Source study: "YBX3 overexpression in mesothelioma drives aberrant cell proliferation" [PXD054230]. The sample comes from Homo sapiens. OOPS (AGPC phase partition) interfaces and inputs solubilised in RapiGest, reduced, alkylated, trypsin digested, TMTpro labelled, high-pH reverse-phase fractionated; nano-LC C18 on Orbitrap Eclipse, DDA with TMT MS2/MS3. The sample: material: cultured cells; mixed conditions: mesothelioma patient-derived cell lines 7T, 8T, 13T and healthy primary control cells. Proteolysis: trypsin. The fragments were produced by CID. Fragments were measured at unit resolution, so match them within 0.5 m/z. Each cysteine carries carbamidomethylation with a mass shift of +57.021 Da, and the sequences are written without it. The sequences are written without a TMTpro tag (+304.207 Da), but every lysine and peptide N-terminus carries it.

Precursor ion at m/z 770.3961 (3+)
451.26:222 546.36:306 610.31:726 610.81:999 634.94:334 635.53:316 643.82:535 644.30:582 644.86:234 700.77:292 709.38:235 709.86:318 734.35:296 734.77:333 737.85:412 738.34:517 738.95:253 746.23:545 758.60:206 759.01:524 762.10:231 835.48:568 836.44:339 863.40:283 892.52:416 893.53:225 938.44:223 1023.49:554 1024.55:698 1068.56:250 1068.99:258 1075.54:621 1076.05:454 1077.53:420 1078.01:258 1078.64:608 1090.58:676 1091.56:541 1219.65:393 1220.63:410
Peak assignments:
m/z 863.40: y7
m/z 1023.49: y8
m/z 1219.65: y10
m/z 610.81: y10^2
m/z 709.86: y12^2
m/z 738.34: y13^2
m/z 835.48: b5
m/z 892.52: b6
m/z 1090.58: b8
m/z 644.30: b10^2
m/z 634.94: b10-H2O^2
m/z 938.44: b15-H2O^2 or b15-NH3^2
m/z 836.44: b5 isotope
m/z 893.53: b6 isotope
m/z 1091.56: b8 isotope
Top candidate: TVDSQGPTPVCTPTFLER - 90%
Formula: C94[13C]7H162N24[15N]2O33S; Theoretical neutral mass: 2308.1694 Da; Explained intensity: 42%; Backbone bonds with an ion: 5 of 17; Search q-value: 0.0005; From protein: MKI67 FHA domain-interacting nucleolar phosphoprotein (NIFK, Q9BYG3); Organism: Homo sapiens; Order taken from the database: T1-Q5, P7-T8, P9-V10, T12-R18